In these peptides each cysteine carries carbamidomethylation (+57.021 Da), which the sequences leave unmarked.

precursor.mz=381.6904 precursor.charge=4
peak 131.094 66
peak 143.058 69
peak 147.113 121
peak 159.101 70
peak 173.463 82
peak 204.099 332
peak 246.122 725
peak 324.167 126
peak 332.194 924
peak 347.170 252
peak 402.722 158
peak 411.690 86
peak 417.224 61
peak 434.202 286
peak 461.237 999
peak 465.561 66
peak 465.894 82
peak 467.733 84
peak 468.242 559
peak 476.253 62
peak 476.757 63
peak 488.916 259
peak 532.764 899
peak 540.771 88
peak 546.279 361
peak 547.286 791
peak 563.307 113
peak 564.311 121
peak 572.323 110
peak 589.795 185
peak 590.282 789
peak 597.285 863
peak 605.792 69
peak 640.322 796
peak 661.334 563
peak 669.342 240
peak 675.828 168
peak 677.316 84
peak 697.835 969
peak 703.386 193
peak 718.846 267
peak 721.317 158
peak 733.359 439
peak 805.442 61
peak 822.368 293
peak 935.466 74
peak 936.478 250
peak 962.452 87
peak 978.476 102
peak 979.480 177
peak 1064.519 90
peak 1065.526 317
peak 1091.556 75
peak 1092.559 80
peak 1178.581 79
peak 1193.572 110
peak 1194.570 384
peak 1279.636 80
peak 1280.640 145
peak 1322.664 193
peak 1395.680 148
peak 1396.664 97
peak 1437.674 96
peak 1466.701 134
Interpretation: ADKEEMTRLSTDK
Confidence: almost certain
Mods: none
Chemical formula: C61H106N18O25S
Intensity explained: 80%
Cleavages seen: 12 of 12
Source protein: V-type proton ATPase subunit C 1 (Atp6v1c1, Q9Z1G3)
Position in protein: 260-272
Assignments:
* 131.094 = z1
* 147.113 = y1
* 204.099 = c2
* 246.122 = z2
* 332.194 = c3
* 347.170 = z3
* 402.722 = z7^2
* 411.690 = c7^2
* 434.202 = z4
* 461.237 = c4
* 465.561 = c12^3
* 465.894 = c12^3+i
* 468.242 = z8^2
* 532.764 = z9^2
* 546.279 = c9^2
* 547.286 = z5
* 563.307 = y5
* 589.795 = c10^2
* 590.282 = c5
* 597.285 = z10^2
* 640.322 = c11^2
* 661.334 = z11^2
* 697.835 = c12^2
* 703.386 = z6
* 718.846 = z12^2
* 721.317 = c6
* 805.442 = z7+H
* 822.368 = c7
* 978.476 = c8
* 1064.519 = z9
* 1065.526 = z9+H
* 1091.556 = c9
* 1092.559 = c9+i
* 1178.581 = c10
* 1193.572 = z10
* 1194.570 = z10+H
* 1279.636 = c11
* 1322.664 = z11+H

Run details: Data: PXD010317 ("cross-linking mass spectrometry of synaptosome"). The sample was prepared from Mus musculus. For digestion, trypsin was used. Which instrument and fragmentation? LTQ Orbitrap Elite and ETD.